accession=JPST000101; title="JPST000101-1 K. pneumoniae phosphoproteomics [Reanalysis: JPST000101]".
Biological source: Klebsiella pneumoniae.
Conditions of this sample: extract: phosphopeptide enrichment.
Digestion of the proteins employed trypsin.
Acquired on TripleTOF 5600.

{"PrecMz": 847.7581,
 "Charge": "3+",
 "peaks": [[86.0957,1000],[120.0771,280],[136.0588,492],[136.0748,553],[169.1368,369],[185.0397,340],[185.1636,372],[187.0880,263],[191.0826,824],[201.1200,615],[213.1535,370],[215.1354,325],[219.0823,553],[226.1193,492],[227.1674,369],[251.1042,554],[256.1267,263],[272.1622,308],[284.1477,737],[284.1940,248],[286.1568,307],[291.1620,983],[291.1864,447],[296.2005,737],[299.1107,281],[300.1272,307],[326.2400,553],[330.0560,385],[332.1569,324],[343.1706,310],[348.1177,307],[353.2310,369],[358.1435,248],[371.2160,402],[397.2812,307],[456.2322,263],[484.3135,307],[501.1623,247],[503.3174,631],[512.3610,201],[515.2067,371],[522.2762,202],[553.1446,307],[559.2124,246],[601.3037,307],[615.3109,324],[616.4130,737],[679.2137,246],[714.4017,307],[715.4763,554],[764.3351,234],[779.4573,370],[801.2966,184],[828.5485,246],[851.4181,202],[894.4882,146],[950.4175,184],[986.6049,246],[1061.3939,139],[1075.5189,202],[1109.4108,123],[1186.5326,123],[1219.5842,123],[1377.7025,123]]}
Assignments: 291.1620 [y3], 503.3174 [y5], 616.4130 [y6], 715.4763 [y7], 828.5485 [y8], 986.6049 [y10], 219.0823 [b2], 332.1569 [b3], 615.3109 [b6], 191.0826 [a2], 284.1940 [int. ALV], 326.2400 [int. LVI], 397.2812 [int. ALVI], 86.0957 [imm L/I], 136.0748 [imm Y]
Likeliest peptide: SMISPVVC(+57.02)SNSDDYSALVILVSGK [90%]
Elemental formula: C109H181N27O38S2
Calculated mass: 2540.2502 Da
Error: +0.9 ppm
Share of listed intensity explained: 34%
Cleavages seen: 9 of 23
Source protein: PTS N-acetyl glucosamine transporter subunit IIABC (ptsG_2, A0A331YCL5)
Species: Klebsiella pneumoniae
Observed mass: 2540.252 Da
Residues the ladder does not order: S1-M2, S4-V6, V7-Y14, S15-A16, L20-V21, S22-K24